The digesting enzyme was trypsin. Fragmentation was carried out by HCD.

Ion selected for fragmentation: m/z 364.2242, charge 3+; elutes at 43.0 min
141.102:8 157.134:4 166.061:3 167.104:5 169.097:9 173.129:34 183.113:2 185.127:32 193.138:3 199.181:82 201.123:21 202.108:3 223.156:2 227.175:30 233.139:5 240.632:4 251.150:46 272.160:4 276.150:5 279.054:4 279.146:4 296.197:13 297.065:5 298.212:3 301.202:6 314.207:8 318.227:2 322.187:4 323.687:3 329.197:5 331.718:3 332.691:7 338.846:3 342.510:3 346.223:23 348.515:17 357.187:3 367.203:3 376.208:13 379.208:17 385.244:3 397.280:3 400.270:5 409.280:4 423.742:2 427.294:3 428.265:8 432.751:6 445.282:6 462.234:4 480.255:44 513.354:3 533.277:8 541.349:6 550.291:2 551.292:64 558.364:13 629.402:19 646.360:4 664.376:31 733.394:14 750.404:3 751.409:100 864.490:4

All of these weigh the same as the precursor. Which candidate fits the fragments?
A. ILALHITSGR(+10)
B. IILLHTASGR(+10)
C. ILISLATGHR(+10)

Answer: C

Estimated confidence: near certain, 99%
Fragment annotation: 173.13 is int IS-CO; 183.11 is int IS-H2O; 185.13 is y(1); 199.18 is a(2); 201.12 is int IS; 227.18 is b(2); 240.63 is y(4)++; 272.16 is int SLA; 276.15 is y(5)++; 296.20 is int LIS-H2O; 314.21 is int LIS; 322.19 is y(2); 323.69 is y(6)-H2O++; 332.69 is y(6)++; 367.20 is y(7)-H2O++; 376.21 is y(7)++; 379.21 is y(3); 385.24 is int ISLA; 409.28 is b(4)-H2O; 423.74 is y(8)-H2O++; 427.29 is b(4); 432.75 is y(8)++; 480.26 is y(4); 533.28 is y(5)-H2O; 551.29 is y(5); 646.36 is y(6)-H2O; 664.38 is y(6); 733.39 is y(7)-H2O; 751.41 is y(7); 864.49 is y(8)